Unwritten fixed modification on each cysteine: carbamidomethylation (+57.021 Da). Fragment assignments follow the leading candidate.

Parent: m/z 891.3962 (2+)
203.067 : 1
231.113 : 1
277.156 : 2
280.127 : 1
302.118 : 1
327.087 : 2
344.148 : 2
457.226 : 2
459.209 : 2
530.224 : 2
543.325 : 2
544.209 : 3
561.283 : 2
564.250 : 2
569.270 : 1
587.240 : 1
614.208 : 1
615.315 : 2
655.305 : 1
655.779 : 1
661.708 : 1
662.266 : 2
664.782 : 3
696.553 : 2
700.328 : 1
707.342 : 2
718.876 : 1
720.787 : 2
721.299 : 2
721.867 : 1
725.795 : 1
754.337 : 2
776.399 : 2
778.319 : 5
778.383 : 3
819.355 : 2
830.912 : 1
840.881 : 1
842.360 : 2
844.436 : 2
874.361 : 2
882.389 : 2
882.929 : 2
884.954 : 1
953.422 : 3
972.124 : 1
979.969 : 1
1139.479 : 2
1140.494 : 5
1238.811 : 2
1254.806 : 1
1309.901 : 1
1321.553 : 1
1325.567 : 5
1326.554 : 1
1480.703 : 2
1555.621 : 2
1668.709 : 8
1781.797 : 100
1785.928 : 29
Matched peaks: 564.250 y(5) | 953.422 y(8) | 1139.479 y(10) | 1325.567 y(11) | 720.787 y(12)++ | 1555.621 y(13) | 778.319 y(13)++ | 1668.709 y(14) | 457.226 b(4) | 700.328 b(6) | 882.389 precursor-H2O++ | 1781.797 precursor
Candidate: ILDDWGETCKGCAEK
Assignment confidence: very likely, 90%
Elemental formula: C74H116N20O27S2
Theoretical neutral mass: 1780.7760 Da
Precursor mass error: +1.0 ppm
Share of listed intensity explained: 55%
Backbone bonds with an ion: 8 of 14
Protein match: Mesencephalic astrocyte-derived neurotrophic factor (MANF, P55145)
Protein's organism: Homo sapiens
Observed mass: 1780.778 Da
Order taken from the database: T8-K10, G11-K15

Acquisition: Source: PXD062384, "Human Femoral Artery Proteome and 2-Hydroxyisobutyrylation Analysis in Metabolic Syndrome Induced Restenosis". Derived from Homo sapiens. Digest: trypsin. Source instrument: timsTOF Pro. Processing: isotope clusters collapsed and converted to charge 1; other peaks left as measured.